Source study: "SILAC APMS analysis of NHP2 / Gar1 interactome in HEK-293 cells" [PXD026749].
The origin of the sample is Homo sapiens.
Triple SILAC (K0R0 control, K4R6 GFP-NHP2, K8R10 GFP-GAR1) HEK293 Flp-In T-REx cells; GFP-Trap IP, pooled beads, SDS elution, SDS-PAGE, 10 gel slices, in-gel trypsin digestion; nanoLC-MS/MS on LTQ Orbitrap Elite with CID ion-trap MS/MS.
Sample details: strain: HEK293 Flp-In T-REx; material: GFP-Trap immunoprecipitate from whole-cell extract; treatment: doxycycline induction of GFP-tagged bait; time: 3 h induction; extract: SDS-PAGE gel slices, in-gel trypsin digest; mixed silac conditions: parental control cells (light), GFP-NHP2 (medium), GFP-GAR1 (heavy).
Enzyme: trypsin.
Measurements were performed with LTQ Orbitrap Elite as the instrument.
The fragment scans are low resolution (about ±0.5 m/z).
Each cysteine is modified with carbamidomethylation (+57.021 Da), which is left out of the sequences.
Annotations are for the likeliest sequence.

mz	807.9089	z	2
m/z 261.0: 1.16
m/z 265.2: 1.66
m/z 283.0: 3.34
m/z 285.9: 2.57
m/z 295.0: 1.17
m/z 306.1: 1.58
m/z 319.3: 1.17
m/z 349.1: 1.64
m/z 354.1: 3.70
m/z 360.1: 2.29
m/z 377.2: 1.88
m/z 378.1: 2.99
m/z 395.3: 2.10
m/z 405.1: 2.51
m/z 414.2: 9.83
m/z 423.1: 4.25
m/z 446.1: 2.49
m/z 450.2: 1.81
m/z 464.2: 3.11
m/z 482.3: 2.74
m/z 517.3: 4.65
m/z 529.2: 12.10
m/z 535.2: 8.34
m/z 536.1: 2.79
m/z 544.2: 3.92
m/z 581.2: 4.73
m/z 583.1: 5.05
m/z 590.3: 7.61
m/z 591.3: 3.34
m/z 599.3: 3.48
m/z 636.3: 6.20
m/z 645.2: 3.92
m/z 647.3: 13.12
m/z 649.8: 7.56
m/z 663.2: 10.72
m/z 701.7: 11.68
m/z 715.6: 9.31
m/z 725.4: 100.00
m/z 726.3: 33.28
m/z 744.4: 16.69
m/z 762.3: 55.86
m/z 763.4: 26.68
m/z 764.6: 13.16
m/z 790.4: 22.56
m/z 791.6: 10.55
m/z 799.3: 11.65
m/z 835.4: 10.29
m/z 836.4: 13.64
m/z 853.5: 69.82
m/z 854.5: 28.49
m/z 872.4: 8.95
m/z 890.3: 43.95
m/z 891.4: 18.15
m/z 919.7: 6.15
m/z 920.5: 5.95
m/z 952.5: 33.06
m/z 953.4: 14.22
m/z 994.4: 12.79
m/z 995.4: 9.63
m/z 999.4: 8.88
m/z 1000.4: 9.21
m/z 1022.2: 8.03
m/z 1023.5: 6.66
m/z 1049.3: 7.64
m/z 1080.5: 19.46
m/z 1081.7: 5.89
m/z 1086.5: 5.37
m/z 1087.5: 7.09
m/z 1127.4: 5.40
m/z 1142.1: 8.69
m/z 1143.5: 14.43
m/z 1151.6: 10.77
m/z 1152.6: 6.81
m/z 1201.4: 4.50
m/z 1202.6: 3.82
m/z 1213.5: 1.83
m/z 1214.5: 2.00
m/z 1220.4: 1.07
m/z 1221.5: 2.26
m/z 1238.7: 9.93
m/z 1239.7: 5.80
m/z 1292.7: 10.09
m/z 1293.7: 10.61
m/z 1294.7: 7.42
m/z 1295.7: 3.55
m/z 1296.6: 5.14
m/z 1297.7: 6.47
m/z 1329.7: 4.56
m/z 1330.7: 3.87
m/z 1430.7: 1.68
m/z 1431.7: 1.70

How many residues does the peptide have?
16 residues long.

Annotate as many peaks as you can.
414.2 (y4); 529.2 (y5); 725.4 (y7); 853.5 (y8); 952.5 (y9); 1080.5 (y10); 1151.6 (y11); 1238.7 (y12); 377.2 (b4); 464.2 (b5); 535.2 (b6); 663.2 (b7); 762.3 (b8); 890.3 (b9); 1086.5 (b11); 1329.7 (b14); 1430.7 (b15); 835.4 (y8-H2O); 836.4 (y8-NH3); 1221.5 (y12-NH3); 360.1 (b4-NH3); 446.1 (b5-H2O); 517.3 (b6-H2O); 645.2 (b7-H2O); 744.4 (b8-H2O); 872.4 (b9-H2O); 536.1 (b6 isotope); 726.3 (y7 isotope); 763.4 (b8 isotope); 854.5 (y8 isotope); 891.4 (b9 isotope); 953.4 (y9 isotope); 1081.7 (y10 isotope); 1152.6 (y11 isotope); 1239.7 (y12 isotope); 1330.7 (b14 isotope); 1431.7 (b15 isotope)

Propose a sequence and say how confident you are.
AAAYSAQVQPVDGATR(+10.01)
Assignment confidence: secure

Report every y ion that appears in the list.
y4, y5, y7, y8, y9, y10, y11 and y12.